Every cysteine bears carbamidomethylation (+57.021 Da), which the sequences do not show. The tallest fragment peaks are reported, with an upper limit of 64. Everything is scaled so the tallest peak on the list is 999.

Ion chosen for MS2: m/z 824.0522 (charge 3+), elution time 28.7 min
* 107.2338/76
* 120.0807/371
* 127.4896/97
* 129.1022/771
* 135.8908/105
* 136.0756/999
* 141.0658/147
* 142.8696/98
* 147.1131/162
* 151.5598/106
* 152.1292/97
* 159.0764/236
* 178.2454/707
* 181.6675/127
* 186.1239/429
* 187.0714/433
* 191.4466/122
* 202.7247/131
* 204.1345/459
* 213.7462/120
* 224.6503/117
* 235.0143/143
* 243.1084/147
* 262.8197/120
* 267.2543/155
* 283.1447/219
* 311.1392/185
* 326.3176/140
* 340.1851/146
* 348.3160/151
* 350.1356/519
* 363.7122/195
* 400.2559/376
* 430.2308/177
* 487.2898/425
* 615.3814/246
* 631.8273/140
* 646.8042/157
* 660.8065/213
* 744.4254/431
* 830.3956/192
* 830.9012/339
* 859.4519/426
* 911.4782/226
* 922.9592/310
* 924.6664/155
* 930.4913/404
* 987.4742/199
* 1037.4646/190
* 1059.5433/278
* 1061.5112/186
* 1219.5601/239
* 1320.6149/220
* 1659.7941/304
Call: GEYFEGKPEITCEAN[Deamidated]EKSPVGK (confidence 99%)
Formula: C107H164N26O39S
Monoisotopic mass: 2469.1370 Da
Intensity explained: 73%
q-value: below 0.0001
Neutral mass: 2469.135 Da
Order taken from the database: G1-E2, G6-K7, P8-E9, P19-V20
Peaks accounted for:
* 107.2338/76 ?
* 120.0807/371 imm F
* 127.4896/97 ?
* 129.1022/771 y1-H2O
* 135.8908/105 ?
* 136.0756/999 imm Y
* 141.0658/147 ?
* 142.8696/98 ?
* 147.1131/162 y1
* 151.5598/106 ?
* 152.1292/97 ?
* 159.0764/236 a2
* 178.2454/707 ?
* 181.6675/127 ?
* 186.1239/429 y2-H2O
* 187.0714/433 b2
* 191.4466/122 ?
* 202.7247/131 ?
* 204.1345/459 y2
* 213.7462/120 ?
* 224.6503/117 ?
* 235.0143/143 ?
* 243.1084/147 ?
* 262.8197/120 ?
* 267.2543/155 ?
* 283.1447/219 internal YF-CO
* 311.1392/185 internal YF
* 326.3176/140 ?
* 340.1851/146 internal PEI
* 348.3160/151 ?
* 350.1356/519 b3
* 363.7122/195 y7-H2O++
* 400.2559/376 y4
* 430.2308/177 y8++
* 487.2898/425 y5
* 615.3814/246 y6
* 631.8273/140 ?
* 646.8042/157 ?
* 660.8065/213 y12++
* 744.4254/431 y7
* 830.3956/192 y15++
* 830.9012/339 y15++ iso1
* 859.4519/426 y8
* 911.4782/226 ?
* 922.9592/310 y17++
* 924.6664/155 ?
* 930.4913/404 y9
* 987.4742/199 y18++
* 1037.4646/190 b9
* 1059.5433/278 y10
* 1061.5112/186 ?
* 1219.5601/239 y11
* 1320.6149/220 y12
* 1659.7941/304 y15

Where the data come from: The sample analysed here came from Prevotella intermedia ATCC 25611 = DSM 20706. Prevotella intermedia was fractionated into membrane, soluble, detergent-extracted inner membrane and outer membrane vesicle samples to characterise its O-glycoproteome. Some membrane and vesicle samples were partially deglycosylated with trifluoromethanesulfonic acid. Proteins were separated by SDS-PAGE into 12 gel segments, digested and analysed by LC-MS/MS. Sample details: strain: ATCC 25611. Cleavage enzyme: trypsin. Tandem mass spectra were obtained on Orbitrap Fusion Lumos.